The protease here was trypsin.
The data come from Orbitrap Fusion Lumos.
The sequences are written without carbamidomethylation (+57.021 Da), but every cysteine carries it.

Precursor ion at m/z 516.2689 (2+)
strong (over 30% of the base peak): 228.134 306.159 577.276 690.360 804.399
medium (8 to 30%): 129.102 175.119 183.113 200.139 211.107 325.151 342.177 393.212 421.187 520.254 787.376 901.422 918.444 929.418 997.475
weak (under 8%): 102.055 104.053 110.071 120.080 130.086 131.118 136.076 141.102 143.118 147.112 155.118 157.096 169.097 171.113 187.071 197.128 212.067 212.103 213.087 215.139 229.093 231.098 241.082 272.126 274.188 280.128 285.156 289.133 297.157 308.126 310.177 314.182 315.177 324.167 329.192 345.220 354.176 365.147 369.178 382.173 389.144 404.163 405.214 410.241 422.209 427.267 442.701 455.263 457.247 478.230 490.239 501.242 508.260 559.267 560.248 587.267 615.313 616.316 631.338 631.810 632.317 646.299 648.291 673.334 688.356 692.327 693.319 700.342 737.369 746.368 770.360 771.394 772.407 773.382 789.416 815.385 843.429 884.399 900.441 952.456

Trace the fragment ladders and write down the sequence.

Precursor m/z = 516.2689, charge = 2+, neutral mass = 1030.523 Da.

y ladder from the C-terminus, baseline water + proton = 19.018:
y1 175.119: +156.101 = R
y2 306.159: +131.040 = M
y3 421.187: +115.028 = D
y4 520.254: +99.067 = V
y5 577.276: +57.022 = G
y6 690.360: +113.084 = L/I
y7 804.399: +114.039 = N
y8 918.444: +114.045 = N
Last y ion to whole peptide (MH+): 113.09 = L/I

b ions, from the N-terminus, starting at a proton (1.007):
b2 228.134: +227.127 = a gap consistent with A + R, or L/I + N, or Q + V
b3 342.177: +114.043 = N
b4 455.263: +113.086 = L/I

With a calculated mass of 1030.523 Da, LNNLGVDMR is the matched peptide. Caveat: nothing in these steps tells L from I.

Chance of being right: 0.99
Assigned peaks:
- y5, 577.276
- y2, 306.159
- y7, 804.399
- b2, 228.134
- y6, 690.360
- y8, 918.444
- b3, 342.177
- y7-17, 787.376
- y8-17, 901.422
- b2-17, 211.107
- y3, 421.187
- y1, 175.119
- a2, 200.139
- GV-28 internal, 129.102
- y4, 520.254
- b3-17, 325.151
- NN internal, 229.093
- y2-17, 289.133
- LG internal, 171.113
- y3-17, 404.163
- y5-17, 560.248
- y8-18, 900.441
- a4, 427.267
- a3, 314.182
- LG-28 internal, 143.118
- y6-17, 673.334
- b4, 455.263
- b3-18, 324.167
- NLG internal, 285.156
- imm. M, 104.053
- GV internal, 157.096
- y5-18, 559.267
- GVD internal, 272.126